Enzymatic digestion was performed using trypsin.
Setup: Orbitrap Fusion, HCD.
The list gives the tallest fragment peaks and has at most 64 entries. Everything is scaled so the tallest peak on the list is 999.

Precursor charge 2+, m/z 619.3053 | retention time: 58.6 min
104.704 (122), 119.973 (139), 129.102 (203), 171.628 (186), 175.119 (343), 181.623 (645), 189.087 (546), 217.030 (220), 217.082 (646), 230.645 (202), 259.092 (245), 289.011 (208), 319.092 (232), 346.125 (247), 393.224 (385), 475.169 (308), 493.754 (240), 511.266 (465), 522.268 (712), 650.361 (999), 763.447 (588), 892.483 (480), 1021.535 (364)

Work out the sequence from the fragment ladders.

The neutral mass calculated from the precursor m/z 619.3053 and charge 2+ is 1236.596 Da.

The y series is read from the C-terminus and starts from water plus a proton (19.018):
y1 175.119: +156.101 = R
y3 393.224: +218.105 = a gap, perhaps A + F
y4 522.268: +129.044 = E
y5 650.361: +128.093 = K
y6 763.447: +113.086 = L/I
y7 892.483: +129.036 = E
y8 1021.535: +129.052 = E
Step from the last y ion to MH+: 216.07 = a gap, perhaps D + T, or E + S

Series: b; read from: N-terminus; start: a proton (1.007):
b2 217.082: +216.075 = a gap, perhaps C + L/I, or D + T, or E + S
b3 346.125: +129.043 = E
b4 475.169: +129.044 = E

From these steps alone: [216.075 Da]EELKE[218.105 Da]R. Leu and Ile weigh the same, so both are written L.

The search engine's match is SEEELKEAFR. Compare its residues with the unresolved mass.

Gap 216.075 -> SE (216.075)
Gap 218.105 -> AF (218.106)
Peptide mass: 1236.599 Da (calculated).

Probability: 99%
Fragment matches: 175.119 (y1), 393.224 (y3), 522.268 (y4), 650.361 (y5), 763.447 (y6), 892.483 (y7), 1021.535 (y8), 511.266 (y8(2+)), 217.082 (b2), 346.125 (b3), 475.169 (b4), 189.087 (a2), 259.092 (int(EE))